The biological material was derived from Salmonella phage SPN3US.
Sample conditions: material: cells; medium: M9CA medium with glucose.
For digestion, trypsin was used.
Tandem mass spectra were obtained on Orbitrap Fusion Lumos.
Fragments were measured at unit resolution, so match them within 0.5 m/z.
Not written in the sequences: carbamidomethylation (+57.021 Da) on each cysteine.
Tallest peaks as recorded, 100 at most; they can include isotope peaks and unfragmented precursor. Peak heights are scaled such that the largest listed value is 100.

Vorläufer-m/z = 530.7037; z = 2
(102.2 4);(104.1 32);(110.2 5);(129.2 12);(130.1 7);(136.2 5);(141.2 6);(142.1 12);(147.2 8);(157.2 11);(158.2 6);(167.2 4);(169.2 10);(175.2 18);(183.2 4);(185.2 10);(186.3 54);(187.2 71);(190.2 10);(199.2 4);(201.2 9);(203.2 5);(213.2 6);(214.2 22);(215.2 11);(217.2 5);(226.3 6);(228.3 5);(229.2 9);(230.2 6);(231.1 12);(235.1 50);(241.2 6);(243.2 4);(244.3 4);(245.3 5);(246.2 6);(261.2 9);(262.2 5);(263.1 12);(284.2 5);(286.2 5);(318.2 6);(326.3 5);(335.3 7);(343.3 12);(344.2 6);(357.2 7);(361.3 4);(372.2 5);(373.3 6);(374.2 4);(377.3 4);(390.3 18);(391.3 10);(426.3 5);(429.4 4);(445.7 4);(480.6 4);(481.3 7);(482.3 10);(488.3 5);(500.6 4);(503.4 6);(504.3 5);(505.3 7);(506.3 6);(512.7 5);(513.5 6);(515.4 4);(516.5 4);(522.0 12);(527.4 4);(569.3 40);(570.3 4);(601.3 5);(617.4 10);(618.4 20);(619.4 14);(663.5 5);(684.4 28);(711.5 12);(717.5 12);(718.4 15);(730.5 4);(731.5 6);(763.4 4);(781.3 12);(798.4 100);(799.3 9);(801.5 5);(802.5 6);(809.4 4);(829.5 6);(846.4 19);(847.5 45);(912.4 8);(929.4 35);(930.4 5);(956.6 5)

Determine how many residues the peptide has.
The peptide has 8 residues.

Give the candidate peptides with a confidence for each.
MMNDSFCR (prob. 0.99)

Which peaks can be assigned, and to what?
- y1-18, 157.2
- y1, 175.2
- a2, 235.1
- b2, 263.1
- y2, 335.3
- y3, 482.3
- p-18^2, 522.0
- y4, 569.3
- y4+i, 570.3
- y5, 684.4
- y6-17, 781.3
- y6, 798.4
- y6+i, 799.3
- y7-17, 912.4
- y7, 929.4
- y7+i, 930.4

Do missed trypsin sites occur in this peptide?
None were missed.

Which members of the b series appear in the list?
b2.

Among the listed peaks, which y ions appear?
y1, y2, y3, y4, y5, y6 and y7.